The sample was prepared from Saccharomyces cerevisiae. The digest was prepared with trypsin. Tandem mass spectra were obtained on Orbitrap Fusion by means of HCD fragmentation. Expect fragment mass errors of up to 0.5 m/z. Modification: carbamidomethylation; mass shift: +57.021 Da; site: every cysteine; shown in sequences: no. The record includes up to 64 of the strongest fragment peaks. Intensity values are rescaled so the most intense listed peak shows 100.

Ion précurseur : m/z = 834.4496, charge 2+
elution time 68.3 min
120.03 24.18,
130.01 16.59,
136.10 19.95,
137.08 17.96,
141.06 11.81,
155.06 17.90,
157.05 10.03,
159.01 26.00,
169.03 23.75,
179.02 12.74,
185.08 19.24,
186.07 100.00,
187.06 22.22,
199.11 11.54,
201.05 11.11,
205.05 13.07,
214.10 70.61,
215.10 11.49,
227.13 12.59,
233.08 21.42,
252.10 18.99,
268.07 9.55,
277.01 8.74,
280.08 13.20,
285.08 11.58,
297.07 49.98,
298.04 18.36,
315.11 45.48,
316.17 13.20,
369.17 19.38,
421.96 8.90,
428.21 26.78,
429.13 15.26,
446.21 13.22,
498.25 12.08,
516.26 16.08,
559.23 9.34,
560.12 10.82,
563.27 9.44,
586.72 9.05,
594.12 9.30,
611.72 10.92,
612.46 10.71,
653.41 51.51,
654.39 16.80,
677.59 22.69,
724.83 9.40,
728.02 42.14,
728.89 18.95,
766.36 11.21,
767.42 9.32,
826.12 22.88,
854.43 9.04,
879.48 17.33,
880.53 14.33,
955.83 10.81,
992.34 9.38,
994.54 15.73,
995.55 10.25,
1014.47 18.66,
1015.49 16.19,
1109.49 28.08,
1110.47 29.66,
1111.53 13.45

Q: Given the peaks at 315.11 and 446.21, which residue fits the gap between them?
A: The peaks are 131.10 apart, matching methionine (M) with residue mass 131.04.

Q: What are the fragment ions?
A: F immonium 120.03, y1 155.06, a2 186.07, b2 214.10, y2 268.07, b3-H2O 297.07, b3 315.11, y3 369.17, b4-H2O 428.21, b4 446.21, y4-H2O or y8 2+ 498.25, y4 516.26, b5 559.23, y5 653.41, y5 isotope 654.39, y12 2+ 728.02, y6 766.36, y7 879.48, y8 994.54, y8 isotope 995.55, y9 1109.49

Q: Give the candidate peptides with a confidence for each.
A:
* NVTMIDDLIHFTLK[Label:13C(6)15N(2)] | 99%

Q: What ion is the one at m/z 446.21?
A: At m/z 446.21 the ion is b4, which denotes the first 4 residues (NVTM), charge 1+.